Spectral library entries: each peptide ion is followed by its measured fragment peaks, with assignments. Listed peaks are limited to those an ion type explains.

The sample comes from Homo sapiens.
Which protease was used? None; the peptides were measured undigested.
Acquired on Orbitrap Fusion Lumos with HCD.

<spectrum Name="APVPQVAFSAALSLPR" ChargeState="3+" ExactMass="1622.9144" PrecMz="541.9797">
<x>120.081 131.081 141.102 157.133 159.076 169.097 175.119 185.128 201.123 226.118 230.113 255.145 268.165 272.171 293.189 319.702 325.186 385.255 396.223 422.239 472.287 493.277 521.308 564.350 567.362 585.371 592.344 630.325 635.390 656.408 663.382 727.445 810.450 814.478 879.471 897.481 950.507 961.546 968.518 1032.586 1039.556</x>
<I>18 2 2 6 3 5 3 3 2 6 2 8 4 12 5 2 9 16 8 2 100 5 3 2 3 57 14 3 2 45 23 17 12 15 23 10 6 6 16 2 18</I>
<annotation>"immonium F" "SA-CO internal" "a2" "AL-CO internal" "SA internal" "b2" "y1" "AL internal" "LS internal" "PQ internal" "SAA internal" "y2-NH3" "b3" "y2" "y5++" "y6-H2O++" "VPQ internal" "y3" "PQVA internal" "PVPQ internal" "y4" "b5" "PVPQV internal" "a6" "y5-H2O" "y5" "b6" "PQVAFS internal" "a7" "y6" "b7" "y7" "b8" "y8" "b9-H2O" "b9" "b10-H2O" "y9" "b10" "y10" "b11"</annotation>
</spectrum>
ID confidence: 98%

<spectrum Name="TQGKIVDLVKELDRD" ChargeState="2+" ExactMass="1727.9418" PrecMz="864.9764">
<x>186.123 212.102 230.113 287.134 290.145 398.203 405.172 415.229 500.319 510.303 518.256 528.313 599.385 601.325 627.381 647.297 721.914 742.409 750.425 775.394 798.457 805.944 814.451 855.494 855.971 856.474 874.463 954.562 987.546 1085.544 1102.573 1184.612 1201.641 1211.701 1314.726 1439.809 1442.818 1499.843</x>
<I>21 6 42 12 21 5 5 19 7 11 12 41 4 4 19 15 12 17 42 30 8 8 4 5 18 28 26 8 40 5 64 4 100 5 77 7 5 32</I>
<annotation>"GK internal" "b2-H2O" "b2" "b3" "y2" "b4-NH3" "y3" "b4" "a5" "b5-H2O" "y4" "b5" "a6" "y10++" "b6" "y5" "y12++" "b7" "y13++" "y6" "b14++" "y14-NH3++" "y14++" "b8" "precursor-H2O++" "precursor-H2O++ 13C" "y7" "b9" "y8" "y9-NH3" "y9" "y10-NH3" "y10" "b11" "y11" "b13" "y12" "y13"</annotation>
</spectrum>
ID confidence: 99%

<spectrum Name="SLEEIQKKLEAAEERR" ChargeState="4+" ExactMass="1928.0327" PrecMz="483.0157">
<x>166.113 173.128 175.119 201.123 215.139 230.635 231.097 241.082 242.149 243.133 259.092 330.165 331.219 354.166 366.193 372.176 430.714 447.582 453.255 460.261 461.256 461.507 478.511 478.763 487.256 490.950 533.964 551.303 576.979 614.673 615.349 670.376 670.868 679.380 727.414 735.922 800.445</x>
<I>6 94 3 19 4 7 4 2 2 2 8 1 1 1 6 2 3 5 1 1 4 5 2 2 8 15 23 14 100 10 19 2 5 18 2 12 3</I>
<annotation>"y2++" "a2" "y1" "b2" "LE-CO internal" "y3++" "EE-CO internal" "EE-H2O internal" "IQ internal" "LE internal" "EE internal" "b3" "y2" "LEE-H2O internal" "y6++" "LEE internal" "y7++" "b12+++" "y11+++" "y3" "y15++++" "y15++++ 13C" "precursor-H2O++++" "precursor-H2O++++ 13C" "y8++" "y12+++" "y13+++" "y9++" "y14+++" "y15+++" "y10++" "y11-H2O++" "b12++" "y11++" "y12-NH3++" "y12++" "y13++"</annotation>
</spectrum>
ID confidence: 99%